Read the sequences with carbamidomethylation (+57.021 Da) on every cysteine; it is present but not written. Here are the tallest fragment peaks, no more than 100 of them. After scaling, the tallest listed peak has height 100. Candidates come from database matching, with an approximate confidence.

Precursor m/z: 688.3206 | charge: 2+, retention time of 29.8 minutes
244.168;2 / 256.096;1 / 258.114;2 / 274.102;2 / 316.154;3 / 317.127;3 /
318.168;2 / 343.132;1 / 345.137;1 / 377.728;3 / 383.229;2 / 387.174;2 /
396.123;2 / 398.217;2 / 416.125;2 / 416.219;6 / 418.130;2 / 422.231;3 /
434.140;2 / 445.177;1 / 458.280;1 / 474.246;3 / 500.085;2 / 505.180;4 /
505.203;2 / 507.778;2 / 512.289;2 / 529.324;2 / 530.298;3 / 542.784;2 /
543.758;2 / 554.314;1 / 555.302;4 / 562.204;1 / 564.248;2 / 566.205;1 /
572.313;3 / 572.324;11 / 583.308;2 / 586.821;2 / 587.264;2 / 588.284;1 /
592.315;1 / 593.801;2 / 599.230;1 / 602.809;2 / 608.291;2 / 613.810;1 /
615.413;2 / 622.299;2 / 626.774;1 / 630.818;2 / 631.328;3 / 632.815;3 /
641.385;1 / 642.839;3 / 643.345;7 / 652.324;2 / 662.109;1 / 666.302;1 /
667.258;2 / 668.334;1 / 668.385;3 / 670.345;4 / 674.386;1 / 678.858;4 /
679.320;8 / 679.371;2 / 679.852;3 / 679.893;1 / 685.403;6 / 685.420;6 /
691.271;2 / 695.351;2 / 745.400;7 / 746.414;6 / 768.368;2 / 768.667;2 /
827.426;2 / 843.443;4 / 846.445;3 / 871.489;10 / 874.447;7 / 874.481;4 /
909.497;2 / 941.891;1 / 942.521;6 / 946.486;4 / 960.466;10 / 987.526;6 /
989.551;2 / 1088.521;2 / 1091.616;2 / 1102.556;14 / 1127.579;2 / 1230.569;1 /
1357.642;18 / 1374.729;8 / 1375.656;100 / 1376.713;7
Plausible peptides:
1) N[+0.9840]GTCAWLRPDGK: 98%
Chemical formula: C58H90N18O19S
Monoisotopic mass: 1374.6350 Da
Precursor mass error: -6.1 ppm
Backbone bonds with an ion: 7 of 11
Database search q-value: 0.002
Neutral mass: 1374.627 Da
Order taken from the database: G2-T3, P9-K12
Fragment annotation: 416.22 (y4), 572.31 (y5), 685.40 (y6), 871.49 (y7), 942.52 (y8), 1102.56 (y9), 630.82 (y11 2+), 274.10 (b3), 434.14 (b4), 505.18 (b5), 691.27 (b6), 554.31 (y5-H2O), 555.30 (y5-NH3), 668.39 (y6-NH3), 542.78 (y9-H2O 2+), 593.80 (y10-NH3 2+), 622.30 (y11-NH3 2+), 256.10 (b3-H2O), 416.13 (b4-H2O), 679.32 (prec-H2O 2+), 1375.66 (prec)

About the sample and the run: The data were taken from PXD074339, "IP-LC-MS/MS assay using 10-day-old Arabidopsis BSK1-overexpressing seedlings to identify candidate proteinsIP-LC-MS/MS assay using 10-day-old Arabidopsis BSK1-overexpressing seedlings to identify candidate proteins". The sample material stems from Arabidopsis thaliana. The study seeks proteins that interact with the kinase BSK1 in Arabidopsis. Sample details: material: seedlings; time: 10 days; extract: anti-GFP immunoprecipitation. Enzyme used for proteolysis: trypsin. Measured on timsTOF Pro (CID).